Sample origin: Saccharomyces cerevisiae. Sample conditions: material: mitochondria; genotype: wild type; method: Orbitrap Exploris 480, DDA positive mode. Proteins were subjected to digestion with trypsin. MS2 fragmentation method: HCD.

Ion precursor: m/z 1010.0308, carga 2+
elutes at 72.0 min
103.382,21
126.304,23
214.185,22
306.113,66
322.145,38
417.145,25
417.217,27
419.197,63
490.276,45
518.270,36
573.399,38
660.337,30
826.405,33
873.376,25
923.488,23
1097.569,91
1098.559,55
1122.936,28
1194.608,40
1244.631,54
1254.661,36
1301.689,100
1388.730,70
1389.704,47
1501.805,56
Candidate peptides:
- ASM[Oxidation]LVLSPDWESNSILIK, probable
Mods: oxidation on M3 | Chemical formula: C90H147N21O29S | Theoretical neutral mass: 2018.0394 Da | Explained intensity: 48% | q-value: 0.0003 | Protein match: Mitochondrial distribution and morphology protein 32 (MDM32, Q12171) | Organism: Saccharomyces cerevisiae | Order not fixed by the main ion series: A1-M3, P8-N13, S14-K18
What each peak is:
y11	1301.689
y12	1388.730
b3	306.113
b4	419.197
y13	1501.805
b10-H2O	1098.559
a5	490.276
y5	573.399
b5	518.270